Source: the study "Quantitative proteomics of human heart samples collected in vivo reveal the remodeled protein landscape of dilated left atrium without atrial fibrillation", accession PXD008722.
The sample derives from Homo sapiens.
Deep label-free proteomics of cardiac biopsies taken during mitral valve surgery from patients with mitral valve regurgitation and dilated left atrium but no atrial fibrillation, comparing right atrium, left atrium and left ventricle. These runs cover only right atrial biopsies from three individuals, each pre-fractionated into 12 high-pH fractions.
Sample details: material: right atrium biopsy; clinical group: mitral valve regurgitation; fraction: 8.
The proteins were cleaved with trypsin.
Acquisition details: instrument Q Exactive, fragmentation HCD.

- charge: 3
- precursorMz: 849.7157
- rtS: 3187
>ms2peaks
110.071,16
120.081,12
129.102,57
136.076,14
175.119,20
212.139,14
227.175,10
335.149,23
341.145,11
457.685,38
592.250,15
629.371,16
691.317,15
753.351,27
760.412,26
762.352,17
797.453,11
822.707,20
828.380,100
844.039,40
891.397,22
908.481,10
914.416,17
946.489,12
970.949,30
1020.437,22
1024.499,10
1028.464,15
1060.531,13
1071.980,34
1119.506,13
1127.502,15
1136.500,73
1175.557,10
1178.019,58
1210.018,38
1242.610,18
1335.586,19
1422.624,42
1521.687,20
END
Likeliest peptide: KM[+15.9949]ESDLTQLQSEVEEAVQEC[+57.0215]R and a sodium ion in place of a proton (+21.982 Da), position not fixed by the fragments [highly likely, 90%]
From protein: Myosin-6 (MYH6, P13533) | Neutral mass: 2546.125 Da
Ions assigned:
175.12,y1
335.15,y2
592.25,y4
691.32,y5
762.35,y6
891.40,y7
1020.44,y8
1119.51,y9
914.42,y15^2+
970.95,y16^2+
1028.46,y17^2+
1071.98,y18^2+
1136.50,y19^2+
1210.02,y20^2+
1127.50,y19-H2O^2+
1178.02,y20-CH4SO^2+
212.14,b2-CH4SO
828.38,parent-CH4SO^3+
844.04,parent-NH3^3+